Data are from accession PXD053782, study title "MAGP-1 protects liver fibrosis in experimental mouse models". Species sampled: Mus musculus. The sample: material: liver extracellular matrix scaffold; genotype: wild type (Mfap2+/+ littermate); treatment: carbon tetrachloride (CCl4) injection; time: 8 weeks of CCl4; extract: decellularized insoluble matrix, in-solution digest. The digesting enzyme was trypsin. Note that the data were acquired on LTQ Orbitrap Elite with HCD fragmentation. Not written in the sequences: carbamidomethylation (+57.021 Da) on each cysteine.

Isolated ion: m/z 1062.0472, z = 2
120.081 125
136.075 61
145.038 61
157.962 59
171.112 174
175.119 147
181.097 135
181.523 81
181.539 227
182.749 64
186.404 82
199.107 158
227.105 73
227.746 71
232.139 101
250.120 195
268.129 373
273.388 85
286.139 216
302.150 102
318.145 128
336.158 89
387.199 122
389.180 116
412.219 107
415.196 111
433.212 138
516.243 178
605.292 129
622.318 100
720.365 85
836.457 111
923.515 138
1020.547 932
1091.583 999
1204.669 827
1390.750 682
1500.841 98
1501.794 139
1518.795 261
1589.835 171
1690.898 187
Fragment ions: 120.081 (imm F), 136.075 (imm Y), 171.112 (a2), 175.119 (y1), 181.097 (b2-H2O), 199.107 (b2), 268.129 (b3-H2O), 286.139 (b3), 318.145 (int(TSF-H2O)), 336.158 (int(TSF)), 412.219 (int(PSVQ)), 415.196 (b4-H2O), 433.212 (b4), 516.243 (b5-H2O), 605.292 (b6), 720.365 (y6-NH3), 836.457 (y7), 1020.547 (y9), 1091.583 (y10), 1204.669 (y11), 1390.750 (y12), 1501.794 (y13-NH3), 1518.795 (y13), 1589.835 (y14), 1690.898 (y15)
ID: PTSFTAQWIAPSVQLTGYR
Assignment confidence: 0.99
Modified residues: none; Monoisotopic mass: 2122.0847 Da; Error: -2.3 ppm; Specificity: one end was not made by the enzyme; Residues whose order the peaks leave open: P1-T2, P11-S12, V13-Y18